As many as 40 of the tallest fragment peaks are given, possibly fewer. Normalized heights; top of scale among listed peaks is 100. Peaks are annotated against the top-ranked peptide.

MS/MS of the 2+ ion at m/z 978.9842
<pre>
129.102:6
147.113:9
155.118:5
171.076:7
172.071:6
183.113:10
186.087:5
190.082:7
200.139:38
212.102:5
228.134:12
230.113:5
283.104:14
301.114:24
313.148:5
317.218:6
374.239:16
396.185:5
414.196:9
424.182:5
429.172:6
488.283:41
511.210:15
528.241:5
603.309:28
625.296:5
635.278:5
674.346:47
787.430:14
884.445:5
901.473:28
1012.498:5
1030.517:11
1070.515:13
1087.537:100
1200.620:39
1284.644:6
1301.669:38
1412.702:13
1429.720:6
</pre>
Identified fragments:
147.11,y1
317.22,y3
374.24,y4
488.28,y5
603.31,y6
674.35,y7
787.43,y8
901.47,y9
1030.52,y10
1087.54,y11
1200.62,y12
1301.67,y13
1429.72,y14
228.13,b2
528.24,b5
129.10,y1-18
884.45,y9-17
1012.50,y10-18
1070.52,y11-17
1284.64,y13-17
1412.70,y14-17
511.21,b5-17
200.14,a2
172.07,int. NG
186.09,int. GQ
212.10,int. QT-18
230.11,int. QT
301.11,int. N[Deamidated]GQ
414.20,int. LN[Deamidated]GQ
429.17,int. N[Deamidated]GQQ
Likeliest peptide: NLN[Deamidated]GQQTLGENIADNGGIK
Certainty: 0.90
Lower-ranked matches: NLNGQ[Deamidated]QTLGENIADNGGIK - 0.05
Chemical formula: C80H133N25O32
Precursor error: -0.5 ppm
Organism: Exaiptasia diaphana
Order not shown by the fragments: N1-L2, N3-Q5, G17-I18

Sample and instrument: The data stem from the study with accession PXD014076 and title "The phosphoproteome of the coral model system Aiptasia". This sample is of Exaiptasia diaphana origin. Urea lysis, FASP trypsin/Lys-C digestion, high pH reversed-phase fractionation, TiO2 phosphopeptide enrichment, nanoLC on C18 with Q Exactive HF (DDA) or Orbitrap Fusion Lumos (DIA). Sample conditions: material: whole anemones; extract: TiO2 phosphopeptide enrichment after high pH fractionation. Enzyme used for proteolysis: trypsin. The peak lists were processed by MaxQuant, which moves fragments of known charge to their 1+ m/z.